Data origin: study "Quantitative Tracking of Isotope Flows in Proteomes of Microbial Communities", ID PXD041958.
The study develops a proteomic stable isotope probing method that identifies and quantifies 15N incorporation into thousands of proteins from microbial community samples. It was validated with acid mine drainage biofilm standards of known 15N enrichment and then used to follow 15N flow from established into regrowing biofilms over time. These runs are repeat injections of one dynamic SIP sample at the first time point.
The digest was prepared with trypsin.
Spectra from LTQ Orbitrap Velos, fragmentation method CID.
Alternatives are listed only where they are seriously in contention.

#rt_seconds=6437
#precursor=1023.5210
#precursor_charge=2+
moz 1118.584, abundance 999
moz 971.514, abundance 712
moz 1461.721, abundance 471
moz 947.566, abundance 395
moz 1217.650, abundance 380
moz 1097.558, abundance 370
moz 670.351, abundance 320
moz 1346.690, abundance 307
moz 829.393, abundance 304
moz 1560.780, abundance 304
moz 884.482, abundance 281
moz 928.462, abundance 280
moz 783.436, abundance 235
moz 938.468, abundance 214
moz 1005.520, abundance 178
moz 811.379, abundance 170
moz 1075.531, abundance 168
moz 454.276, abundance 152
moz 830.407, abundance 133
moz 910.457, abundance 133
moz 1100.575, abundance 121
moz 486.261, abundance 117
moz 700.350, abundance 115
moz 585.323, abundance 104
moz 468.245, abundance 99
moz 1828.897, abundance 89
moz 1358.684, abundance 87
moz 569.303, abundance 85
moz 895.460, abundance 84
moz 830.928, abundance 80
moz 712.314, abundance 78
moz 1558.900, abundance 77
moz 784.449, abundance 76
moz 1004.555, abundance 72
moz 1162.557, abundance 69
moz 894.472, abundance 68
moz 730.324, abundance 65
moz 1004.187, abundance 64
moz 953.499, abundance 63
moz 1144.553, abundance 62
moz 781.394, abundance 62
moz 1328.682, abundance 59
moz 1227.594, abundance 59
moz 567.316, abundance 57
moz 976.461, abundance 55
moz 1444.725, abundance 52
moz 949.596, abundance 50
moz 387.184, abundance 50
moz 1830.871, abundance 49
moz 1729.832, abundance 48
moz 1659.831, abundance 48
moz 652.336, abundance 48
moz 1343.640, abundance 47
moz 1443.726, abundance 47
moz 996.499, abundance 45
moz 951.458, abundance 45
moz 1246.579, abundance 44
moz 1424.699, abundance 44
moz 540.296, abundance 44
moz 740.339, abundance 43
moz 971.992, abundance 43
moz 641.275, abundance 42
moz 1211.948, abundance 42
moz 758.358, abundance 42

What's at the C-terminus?
Lysine (K)

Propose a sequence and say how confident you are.
  AVSEVVDQ[Deamidated]VFSTITDHVAK	99%

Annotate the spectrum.
- y(10), 1118.584
- y(9), 971.514
- y(13), 1461.721
- y(11), 1217.650
- y(6), 670.351
- y(12), 1346.690
- b(8), 829.393
- y(14), 1560.780
- y(8), 884.482
- b(9), 928.462
- y(7), 783.436
- y(17)²⁺, 938.468
- b(8)-H2O, 811.379
- b(10), 1075.531
- y(4), 454.276
- b(9)-H2O, 910.457
- y(10)-H2O, 1100.575
- b(7), 700.350
- b(6), 585.323
- b(5)-H2O, 468.245
- b(17), 1828.897
- b(13)-H2O, 1358.684
- y(5), 569.303
- b(11), 1162.557
- y(9)-H2O, 953.499
- b(11)-H2O, 1144.553
- y(12)-H2O, 1328.682
- b(6)-H2O, 567.316
- b(4), 387.184
- b(16), 1729.832
- y(6)-H2O, 652.336
- b(12)-NH3, 1246.579

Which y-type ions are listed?
y4, y5, y6, y7, y8, y9, y10, y11, y12, y13, y14 and y17.